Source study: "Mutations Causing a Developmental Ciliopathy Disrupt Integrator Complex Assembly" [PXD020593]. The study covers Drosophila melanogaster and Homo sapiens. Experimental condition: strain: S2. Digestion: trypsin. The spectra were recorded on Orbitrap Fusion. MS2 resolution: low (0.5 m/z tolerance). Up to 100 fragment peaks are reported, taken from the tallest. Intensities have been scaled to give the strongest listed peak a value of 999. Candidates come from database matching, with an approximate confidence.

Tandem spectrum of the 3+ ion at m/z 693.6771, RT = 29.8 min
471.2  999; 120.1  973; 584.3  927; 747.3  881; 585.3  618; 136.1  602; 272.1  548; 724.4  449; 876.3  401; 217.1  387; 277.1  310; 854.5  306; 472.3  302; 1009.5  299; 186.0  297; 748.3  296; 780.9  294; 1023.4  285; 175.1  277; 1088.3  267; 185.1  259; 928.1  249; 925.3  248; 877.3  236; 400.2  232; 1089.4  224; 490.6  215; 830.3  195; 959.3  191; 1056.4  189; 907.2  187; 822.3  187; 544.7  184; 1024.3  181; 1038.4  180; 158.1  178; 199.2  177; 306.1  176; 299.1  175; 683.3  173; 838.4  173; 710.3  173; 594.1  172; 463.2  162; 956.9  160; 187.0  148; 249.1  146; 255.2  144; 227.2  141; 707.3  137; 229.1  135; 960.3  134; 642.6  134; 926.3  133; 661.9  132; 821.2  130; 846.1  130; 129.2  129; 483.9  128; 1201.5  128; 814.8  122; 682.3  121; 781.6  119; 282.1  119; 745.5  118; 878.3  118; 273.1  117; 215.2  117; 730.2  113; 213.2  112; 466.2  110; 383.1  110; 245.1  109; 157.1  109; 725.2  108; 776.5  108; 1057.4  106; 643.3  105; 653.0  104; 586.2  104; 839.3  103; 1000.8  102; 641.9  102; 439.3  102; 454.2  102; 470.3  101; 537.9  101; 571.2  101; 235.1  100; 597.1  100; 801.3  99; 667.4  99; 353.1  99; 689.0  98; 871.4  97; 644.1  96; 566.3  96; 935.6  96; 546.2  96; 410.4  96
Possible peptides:
1) MLSQHLQSMFEYLAQPR: 0.99
PTMs: none; Error: +0.8 ppm; Cleavages seen: 13 of 16; Protein's organism: Drosophila melanogaster; Precursor neutral mass: 2078.009 Da; Residues the ladder does not order: M1-L2, S3-H5
Labelled peaks: 120.1: immonium F | 136.1: immonium Y | 157.1: y1-H2O | 175.1: y1 | 217.1: a2 | 245.1: b2 | 272.1: y2 | 299.1: b5^2 | 383.1: y3-NH3 | 400.2: y3 | 463.2: b8^2 | 471.2: y4 | 472.3: y4+i | 566.3: y5-H2O | 584.3: y5 | 597.1: b5 | 682.3: a6 | 710.3: b6 | 747.3: y6 | 838.4: b7 | 839.3: b7+i | 876.3: y7 | 877.3: y7+i | 925.3: b8 | 926.3: b8+i | 1023.4: y8 | 1024.3: y8+i | 1038.4: b9-H2O | 1056.4: b9 | 1057.4: b9+i